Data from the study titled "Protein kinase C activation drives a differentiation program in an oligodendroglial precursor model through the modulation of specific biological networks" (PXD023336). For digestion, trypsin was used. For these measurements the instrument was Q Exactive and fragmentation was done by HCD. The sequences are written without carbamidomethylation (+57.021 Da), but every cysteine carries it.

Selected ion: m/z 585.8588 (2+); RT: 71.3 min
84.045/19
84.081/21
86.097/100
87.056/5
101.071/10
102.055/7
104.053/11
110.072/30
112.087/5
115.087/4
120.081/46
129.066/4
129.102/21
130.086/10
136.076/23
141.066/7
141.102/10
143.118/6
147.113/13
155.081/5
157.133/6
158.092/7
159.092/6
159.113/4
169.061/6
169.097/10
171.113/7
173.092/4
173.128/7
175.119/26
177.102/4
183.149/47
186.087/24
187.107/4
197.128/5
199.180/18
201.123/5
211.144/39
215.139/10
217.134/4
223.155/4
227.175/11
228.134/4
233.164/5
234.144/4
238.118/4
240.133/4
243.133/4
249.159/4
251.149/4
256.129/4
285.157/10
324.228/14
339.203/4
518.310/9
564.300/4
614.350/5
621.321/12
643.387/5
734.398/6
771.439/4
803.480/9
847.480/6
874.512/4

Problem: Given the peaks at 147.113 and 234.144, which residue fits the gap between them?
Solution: A residue mass of 87.032, that of serine (S), matches the observed gap of 87.031.

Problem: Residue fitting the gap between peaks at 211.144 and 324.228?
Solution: Spacing 113.084 -> leucine or isoleucine (L/I), residue mass 113.084.

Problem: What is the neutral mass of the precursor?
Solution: The neutral mass is 1169.703 Da, from (m/z − 1.00728) × 2.

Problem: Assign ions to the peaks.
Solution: 86.10 (immonium L/I), 183.15 (a2), 211.14 (b2), 186.09 (internal-GGA), 84.08 (immonium K-NH3), 129.10 (y1-H2O), 324.23 (b3), 147.11 (y1), 621.32 (y7), 130.09 (y1-NH3), 847.48 (y9), 734.40 (y8), 234.14 (y2), 228.13 (internal-IGG), 564.30 (y6)

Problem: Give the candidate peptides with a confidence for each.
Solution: IPLLIGGATTSK (0.99)

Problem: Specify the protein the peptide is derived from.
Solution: Methionine synthase (MTR, Q99707), residues 854 to 865.